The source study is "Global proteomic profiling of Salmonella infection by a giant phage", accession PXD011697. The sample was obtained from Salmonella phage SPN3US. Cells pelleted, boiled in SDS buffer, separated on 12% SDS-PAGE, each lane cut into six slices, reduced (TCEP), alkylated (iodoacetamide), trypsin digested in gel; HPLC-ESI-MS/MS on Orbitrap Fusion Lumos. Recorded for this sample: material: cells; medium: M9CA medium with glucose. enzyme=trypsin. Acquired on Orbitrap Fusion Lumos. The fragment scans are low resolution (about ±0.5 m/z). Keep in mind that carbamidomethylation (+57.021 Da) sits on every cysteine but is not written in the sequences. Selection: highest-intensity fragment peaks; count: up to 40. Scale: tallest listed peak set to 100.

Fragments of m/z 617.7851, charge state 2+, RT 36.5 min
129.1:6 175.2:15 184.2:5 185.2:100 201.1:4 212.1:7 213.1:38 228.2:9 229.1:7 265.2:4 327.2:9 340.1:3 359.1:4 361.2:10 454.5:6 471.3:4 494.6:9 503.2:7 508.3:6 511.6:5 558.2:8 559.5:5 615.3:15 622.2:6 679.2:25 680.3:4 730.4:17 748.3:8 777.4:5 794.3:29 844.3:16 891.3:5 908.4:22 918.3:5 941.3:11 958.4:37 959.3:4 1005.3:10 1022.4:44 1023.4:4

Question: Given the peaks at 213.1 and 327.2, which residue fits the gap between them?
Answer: A difference of 114.1 is observed; it matches asparagine (N), residue mass 114.0.

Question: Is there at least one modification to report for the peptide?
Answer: Yes, the peptide bears oxidation on M8.

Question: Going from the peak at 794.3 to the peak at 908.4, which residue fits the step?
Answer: The separation is 114.1, consistent with asparagine (N) at residue mass 114.0.

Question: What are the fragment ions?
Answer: 175.2 -> y1; 361.2 -> y2; 508.3 -> y3; 794.3 -> y6; 908.4 -> y7; 1022.4 -> y8; 511.6 -> y8++; 213.1 -> b2; 327.2 -> b3; 777.4 -> y6-NH3; 891.3 -> y7-NH3; 1005.3 -> y8-NH3; 185.2 -> a2; 1023.4 -> y8 13C

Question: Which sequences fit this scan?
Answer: VINNNGDM[Oxidation]WR 99%

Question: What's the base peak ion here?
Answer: Peak m/z 185.2 -> a2: the first 2 residues (VI), charge 1+, minus CO.